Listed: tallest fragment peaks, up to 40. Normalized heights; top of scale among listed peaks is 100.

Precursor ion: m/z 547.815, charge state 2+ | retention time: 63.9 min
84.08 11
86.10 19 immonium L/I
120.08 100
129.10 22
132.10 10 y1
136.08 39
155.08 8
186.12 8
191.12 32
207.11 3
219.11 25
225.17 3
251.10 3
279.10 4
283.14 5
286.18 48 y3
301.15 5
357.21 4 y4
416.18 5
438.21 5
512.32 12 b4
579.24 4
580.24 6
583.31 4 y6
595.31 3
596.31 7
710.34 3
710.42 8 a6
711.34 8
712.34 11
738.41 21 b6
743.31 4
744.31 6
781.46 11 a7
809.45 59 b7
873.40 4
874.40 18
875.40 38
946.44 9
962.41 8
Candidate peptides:
#1 RLLEPEAPGL (0.70)
#2 LERLPEAPGL (0.25)
The evidence is split between these peptides.
Precursor neutral mass: 1093.615 Da

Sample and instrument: The sample was prepared from Homo sapiens. Sample details: run type: fraction series; strain: SK-N-MC expressing HLA-A*02:01; material: cells; health: Ewing sarcoma; treatment: interferon gamma; dose: 100 IU/mL; time: 24 h; extract: HLA class I peptides (bb7.2 immunoprecipitation); fraction: 10. Digestion protocol: none (no protease). These are HCD spectra acquired on Orbitrap Fusion.